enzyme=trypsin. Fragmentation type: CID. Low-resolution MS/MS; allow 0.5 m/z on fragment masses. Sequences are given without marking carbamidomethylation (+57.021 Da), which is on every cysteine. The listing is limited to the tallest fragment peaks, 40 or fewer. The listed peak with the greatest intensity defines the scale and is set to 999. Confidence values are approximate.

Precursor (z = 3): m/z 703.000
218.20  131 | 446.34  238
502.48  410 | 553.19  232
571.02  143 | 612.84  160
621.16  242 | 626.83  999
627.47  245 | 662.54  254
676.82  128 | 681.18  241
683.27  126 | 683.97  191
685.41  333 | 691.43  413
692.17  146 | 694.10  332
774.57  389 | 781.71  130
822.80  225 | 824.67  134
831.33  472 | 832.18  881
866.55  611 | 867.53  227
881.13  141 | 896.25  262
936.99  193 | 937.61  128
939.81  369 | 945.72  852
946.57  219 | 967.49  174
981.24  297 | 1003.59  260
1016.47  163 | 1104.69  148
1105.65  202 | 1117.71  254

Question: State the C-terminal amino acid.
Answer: Lysine, symbol K.

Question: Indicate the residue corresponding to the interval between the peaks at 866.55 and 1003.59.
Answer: Gap 137.04: histidine (H), residue mass 137.06.

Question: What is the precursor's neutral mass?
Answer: 2105.978 Da, calculated as (m/z − 1.00728) × 3.

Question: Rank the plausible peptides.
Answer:
- NDSKDFFLHHGFTDVEAK (prob. 99%)

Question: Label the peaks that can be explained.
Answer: 218.20 [y2] | 446.34 [y4] | 502.48 [y9++] | 553.19 [b9++] | 571.02 [y10++] | 626.83 [y16+++] | 627.47 [y11++] | 662.54 [y6] | 692.17 [y12-H2O++] | 774.57 [y13++] | 831.33 [b14++] | 832.18 [y14++] | 866.55 [y8] | 867.53 [y8 iso1] | 881.13 [b15++] | 896.25 [y15++] | 939.81 [y16++] | 945.72 [b16++] | 967.49 [b8] | 981.24 [b17++] | 1003.59 [y9] | 1104.69 [b9]

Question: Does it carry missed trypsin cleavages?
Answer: It contains 1, located after K4.